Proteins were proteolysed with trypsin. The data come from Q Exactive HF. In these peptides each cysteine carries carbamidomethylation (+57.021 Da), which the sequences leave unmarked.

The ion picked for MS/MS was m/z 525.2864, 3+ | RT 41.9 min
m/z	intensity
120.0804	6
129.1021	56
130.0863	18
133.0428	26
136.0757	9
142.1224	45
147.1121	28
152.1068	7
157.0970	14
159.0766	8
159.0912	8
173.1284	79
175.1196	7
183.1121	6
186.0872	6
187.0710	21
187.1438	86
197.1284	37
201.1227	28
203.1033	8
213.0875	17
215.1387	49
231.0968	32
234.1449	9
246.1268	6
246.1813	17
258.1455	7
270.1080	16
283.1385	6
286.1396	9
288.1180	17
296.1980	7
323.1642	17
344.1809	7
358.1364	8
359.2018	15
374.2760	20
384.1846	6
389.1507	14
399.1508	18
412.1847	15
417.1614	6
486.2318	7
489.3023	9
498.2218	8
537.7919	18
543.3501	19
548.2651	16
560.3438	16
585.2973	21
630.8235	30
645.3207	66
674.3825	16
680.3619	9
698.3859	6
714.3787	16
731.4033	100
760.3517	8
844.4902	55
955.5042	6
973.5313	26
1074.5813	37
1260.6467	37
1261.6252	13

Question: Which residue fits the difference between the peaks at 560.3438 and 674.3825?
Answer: The observed gap, 114.0387, agrees with the residue mass of asparagine (N), 114.0429.

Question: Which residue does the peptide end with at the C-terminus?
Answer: Residue: lysine (K).

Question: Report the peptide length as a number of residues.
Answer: 15 amino acid residues.

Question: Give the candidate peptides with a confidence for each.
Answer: ITVGETELGNADKVK [99%]

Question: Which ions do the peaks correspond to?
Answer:
mz,ion
129.1021,y1-H2O
130.0863,y1-NH3
147.1121,y1
157.0970,int(VG)
159.0766,int(GE-CO)
173.1284,int(TV-CO)
183.1121,int(TV-H2O)
186.0872,int(NA)
187.0710,int(GE)
187.1438,a2
197.1284,b2-H2O
201.1227,int(TV)
203.1033,int(ET-CO)
213.0875,int(ET-H2O)
215.1387,b2
231.0968,int(ET)
246.1813,y2
258.1455,int(TVG)
270.1080,int(GET-H2O)
286.1396,int(VGE)
288.1180,int(GET)
296.1980,b3-H2O
344.1809,int(TEL)
358.1364,int(GNAD)
374.2760,y3
417.1614,int(GETE)
489.3023,y4
537.7919,y10++
560.3438,y5
630.8235,y12++
674.3825,y6
680.3619,y13++
714.3787,b14++
731.4033,y7
844.4902,y8
973.5313,y9
1074.5813,y10
1260.6467,y12